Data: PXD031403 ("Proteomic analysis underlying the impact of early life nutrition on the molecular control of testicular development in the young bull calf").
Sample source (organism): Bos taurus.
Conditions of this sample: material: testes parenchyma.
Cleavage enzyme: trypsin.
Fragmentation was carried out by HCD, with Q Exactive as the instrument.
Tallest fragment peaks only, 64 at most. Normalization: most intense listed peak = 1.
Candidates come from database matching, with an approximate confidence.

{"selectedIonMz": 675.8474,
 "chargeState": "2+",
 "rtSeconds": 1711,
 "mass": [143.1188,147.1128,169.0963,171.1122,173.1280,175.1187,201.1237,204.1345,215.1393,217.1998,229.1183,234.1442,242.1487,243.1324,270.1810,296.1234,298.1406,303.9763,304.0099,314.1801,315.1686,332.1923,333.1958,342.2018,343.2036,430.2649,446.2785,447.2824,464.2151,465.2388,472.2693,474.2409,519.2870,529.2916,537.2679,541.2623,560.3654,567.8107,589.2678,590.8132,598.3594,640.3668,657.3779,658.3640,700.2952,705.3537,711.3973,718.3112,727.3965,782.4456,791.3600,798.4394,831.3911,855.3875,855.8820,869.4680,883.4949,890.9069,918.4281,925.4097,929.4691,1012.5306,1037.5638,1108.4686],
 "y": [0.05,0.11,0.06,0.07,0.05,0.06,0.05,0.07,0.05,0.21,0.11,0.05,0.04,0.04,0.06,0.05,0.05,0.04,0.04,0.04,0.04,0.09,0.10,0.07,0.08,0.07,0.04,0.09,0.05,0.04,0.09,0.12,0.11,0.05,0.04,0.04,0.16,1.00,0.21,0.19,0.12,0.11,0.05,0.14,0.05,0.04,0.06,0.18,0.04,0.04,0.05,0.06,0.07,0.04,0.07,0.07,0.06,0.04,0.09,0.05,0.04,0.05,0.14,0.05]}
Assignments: 147.1128 y1, 234.1442 y2, 296.1234 b3-H2O, 298.1406 internal AEP, 430.2649 y4, 464.2151 b5-H2O, 519.2870 y11++, 537.2679 internal PPAAAE, 567.8107 y12++, 598.3594 y6, 727.3965 y7, 798.4394 y8, 869.4680 y9, 1037.5638 y11
Candidates, best first: {"ESPPAAAEPAPVSK": 0.99}
Modified residues: none
Formula: C59H95N15O21
Monoisotopic mass: 1349.6827 Da
Mass error: -1.8 ppm
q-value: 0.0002
Protein match: p21-activated protein kinase-interacting protein 1 (PAK1IP1, Q5EA99)
Location: 311-324
Protein's organism: Bos taurus
Precursor neutral mass: 1349.680 Da